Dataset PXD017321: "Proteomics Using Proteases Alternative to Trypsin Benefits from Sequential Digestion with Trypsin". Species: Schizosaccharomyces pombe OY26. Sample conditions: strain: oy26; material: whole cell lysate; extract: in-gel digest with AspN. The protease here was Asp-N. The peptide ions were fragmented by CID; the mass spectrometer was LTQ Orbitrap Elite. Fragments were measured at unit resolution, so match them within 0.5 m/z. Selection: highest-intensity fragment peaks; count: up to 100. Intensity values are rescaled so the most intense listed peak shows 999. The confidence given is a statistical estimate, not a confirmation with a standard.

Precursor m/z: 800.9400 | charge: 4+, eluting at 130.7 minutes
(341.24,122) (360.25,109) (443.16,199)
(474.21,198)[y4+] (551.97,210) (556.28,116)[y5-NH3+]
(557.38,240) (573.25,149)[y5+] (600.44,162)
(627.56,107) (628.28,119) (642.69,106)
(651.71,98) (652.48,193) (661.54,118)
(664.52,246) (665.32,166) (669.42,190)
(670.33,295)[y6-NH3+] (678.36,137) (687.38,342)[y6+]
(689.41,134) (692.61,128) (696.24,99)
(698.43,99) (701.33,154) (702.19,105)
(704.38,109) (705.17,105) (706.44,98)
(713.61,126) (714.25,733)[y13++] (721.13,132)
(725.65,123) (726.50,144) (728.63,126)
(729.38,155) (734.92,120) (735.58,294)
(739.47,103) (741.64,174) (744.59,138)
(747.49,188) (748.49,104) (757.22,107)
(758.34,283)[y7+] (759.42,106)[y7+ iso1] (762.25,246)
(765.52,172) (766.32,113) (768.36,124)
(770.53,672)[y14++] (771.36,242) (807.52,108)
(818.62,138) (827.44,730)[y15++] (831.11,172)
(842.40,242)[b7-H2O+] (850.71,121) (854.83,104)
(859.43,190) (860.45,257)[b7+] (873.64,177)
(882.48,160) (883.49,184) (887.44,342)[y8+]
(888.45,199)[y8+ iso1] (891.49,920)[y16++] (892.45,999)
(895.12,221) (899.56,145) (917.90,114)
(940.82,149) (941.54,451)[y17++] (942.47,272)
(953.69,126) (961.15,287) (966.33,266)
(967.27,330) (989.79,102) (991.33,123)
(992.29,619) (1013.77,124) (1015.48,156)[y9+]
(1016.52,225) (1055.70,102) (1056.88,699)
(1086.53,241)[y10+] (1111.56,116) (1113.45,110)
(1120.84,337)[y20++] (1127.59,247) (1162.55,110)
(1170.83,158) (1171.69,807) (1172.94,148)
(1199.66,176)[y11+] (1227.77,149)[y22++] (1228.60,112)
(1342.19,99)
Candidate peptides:
1. [Acetyl]-DFSKNLITEETVELLVKLAKEANVEGLR, probability 0.75
2. something else, probability 0.25